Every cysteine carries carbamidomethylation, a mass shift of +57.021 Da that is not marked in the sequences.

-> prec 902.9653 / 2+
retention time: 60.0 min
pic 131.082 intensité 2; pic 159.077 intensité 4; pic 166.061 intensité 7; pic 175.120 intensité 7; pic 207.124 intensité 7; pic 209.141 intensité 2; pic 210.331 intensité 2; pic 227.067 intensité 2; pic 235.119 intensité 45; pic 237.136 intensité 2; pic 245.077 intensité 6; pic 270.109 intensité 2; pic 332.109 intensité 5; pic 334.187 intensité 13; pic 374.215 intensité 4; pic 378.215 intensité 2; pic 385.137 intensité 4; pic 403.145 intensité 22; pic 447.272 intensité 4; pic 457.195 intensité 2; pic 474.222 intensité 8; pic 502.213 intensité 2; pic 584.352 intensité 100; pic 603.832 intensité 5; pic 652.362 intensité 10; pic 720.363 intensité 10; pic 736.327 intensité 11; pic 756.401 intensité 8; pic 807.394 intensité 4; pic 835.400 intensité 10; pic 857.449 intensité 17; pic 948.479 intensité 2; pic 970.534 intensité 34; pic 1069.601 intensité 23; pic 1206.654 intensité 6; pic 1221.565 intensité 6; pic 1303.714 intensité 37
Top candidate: ASEDVPHVLTGDPIAQR
Estimated probability: 0.99
Theoretical neutral mass: 1803.9115 Da
Precursor mass error: +2.5 ppm
Cleavages seen: 11 of 16
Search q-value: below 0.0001
Precursor neutral mass: 1803.916 Da
Peak identities: 175.120 (y_1), 374.215 (y_3), 584.352 (y_5), 756.401 (y_7), 857.449 (y_8), 970.534 (y_9), 1069.601 (y_10), 1206.654 (y_11), 603.832 (y_11++), 1303.714 (y_12), 652.362 (y_12++), 159.077 (b_2), 403.145 (b_4), 502.213 (b_5), 736.327 (b_7), 835.400 (b_8), 948.479 (b_9), 1221.565 (b_12), 270.109 (b_3-H2O), 385.137 (b_4-H2O), 807.394 (b_16-NH3++), 131.082 (a_2), 474.222 (a_5), 207.124 (int(PH-CO)), 209.141 (int(HV-CO)), 227.067 (int(ED-H2O)), 235.119 (int(PH)), 237.136 (int(HV)), 245.077 (int(ED)), 332.109 (int(SED)), 334.187 (int(VPH)), 447.272 (int(PHVL))

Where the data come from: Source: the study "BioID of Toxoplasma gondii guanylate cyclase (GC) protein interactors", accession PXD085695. The sample was taken from Toxoplasma gondii RH. Recorded for this sample: strain: RH; material: tachyzoites (purified from human foreskin fibroblasts); treatment: biotin 160 µM; time: 18 h; medium: D10 medium on human foreskin fibroblasts; extract: streptavidin pull-down of biotinylated proteins, on-bead trypsin digest. The proteins underwent trypsin digestion. Tandem mass spectra were obtained on Q Exactive.